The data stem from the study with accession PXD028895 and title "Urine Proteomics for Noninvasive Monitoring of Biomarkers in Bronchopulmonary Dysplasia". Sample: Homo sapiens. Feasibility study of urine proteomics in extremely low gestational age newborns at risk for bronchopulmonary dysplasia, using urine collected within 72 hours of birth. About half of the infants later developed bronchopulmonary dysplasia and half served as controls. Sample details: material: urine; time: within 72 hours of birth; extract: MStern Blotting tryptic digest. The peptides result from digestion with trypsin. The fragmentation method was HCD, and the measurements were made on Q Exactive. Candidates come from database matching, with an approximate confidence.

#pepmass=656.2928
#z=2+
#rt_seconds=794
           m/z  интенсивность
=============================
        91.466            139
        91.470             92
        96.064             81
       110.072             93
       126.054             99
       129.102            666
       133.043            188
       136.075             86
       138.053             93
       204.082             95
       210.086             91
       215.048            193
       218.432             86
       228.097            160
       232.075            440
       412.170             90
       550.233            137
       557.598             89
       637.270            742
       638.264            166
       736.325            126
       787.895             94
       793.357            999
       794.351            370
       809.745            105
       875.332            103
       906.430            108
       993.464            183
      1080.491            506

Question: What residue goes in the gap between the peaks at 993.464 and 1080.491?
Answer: They sit 87.027 apart, and that matches serine (S) (residue mass 87.032).

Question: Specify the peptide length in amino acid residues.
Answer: The peptide has 13 residues.

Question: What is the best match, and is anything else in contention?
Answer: AC[Carbamidomethyl]SSLGVSGGTC[Carbamidomethyl]R
Chance of being right: 99%

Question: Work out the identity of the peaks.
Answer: y5 (550.233), y6 (637.270), y7 (736.325), y8 (793.357), y9 (906.430), y10 (993.464), y11 (1080.491), b2 (232.075), a2 (204.082), imm C(cam) (133.043)

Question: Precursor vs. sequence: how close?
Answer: m/z (calc) = 656.2926; error = +0.2 ppm.